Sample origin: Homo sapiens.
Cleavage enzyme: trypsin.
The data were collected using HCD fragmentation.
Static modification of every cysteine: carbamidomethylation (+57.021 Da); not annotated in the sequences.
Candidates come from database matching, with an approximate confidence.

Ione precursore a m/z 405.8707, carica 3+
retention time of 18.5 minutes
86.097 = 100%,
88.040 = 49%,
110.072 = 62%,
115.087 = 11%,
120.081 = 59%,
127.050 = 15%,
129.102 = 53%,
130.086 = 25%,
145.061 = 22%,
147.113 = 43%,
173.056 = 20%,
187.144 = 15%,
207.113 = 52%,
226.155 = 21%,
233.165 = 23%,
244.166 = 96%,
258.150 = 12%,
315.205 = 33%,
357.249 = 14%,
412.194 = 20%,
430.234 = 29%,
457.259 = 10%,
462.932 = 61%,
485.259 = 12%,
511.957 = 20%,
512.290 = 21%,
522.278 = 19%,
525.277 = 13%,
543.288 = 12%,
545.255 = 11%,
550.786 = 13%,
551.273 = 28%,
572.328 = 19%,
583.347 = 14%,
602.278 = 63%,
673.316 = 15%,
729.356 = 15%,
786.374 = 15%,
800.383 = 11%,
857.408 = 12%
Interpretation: DGTRLAGDDAPK
Reliability: 0.99
Modifications: none
Formula: C49H82N16O20
Precursor error: +0.9 ppm
Share of listed intensity explained: 58%
Bonds covered: 9 of 11
Observed mass: 1214.590 Da
Peak assignments: 86.10 -> immonium L/I; 88.04 -> a1; 129.10 -> y1-H2O; 130.09 -> y1-NH3; 145.06 -> a2; 147.11 -> y1; 173.06 -> b2; 226.16 -> y2-H2O; 244.17 -> y2; 315.21 -> y3; 412.19 -> b4-H2O; 430.23 -> y4; 522.28 -> y10^2; 525.28 -> b5-H2O; 543.29 -> b5; 545.26 -> y5; 550.79 -> y11^2; 602.28 -> y6; 673.32 -> y7; 786.37 -> b8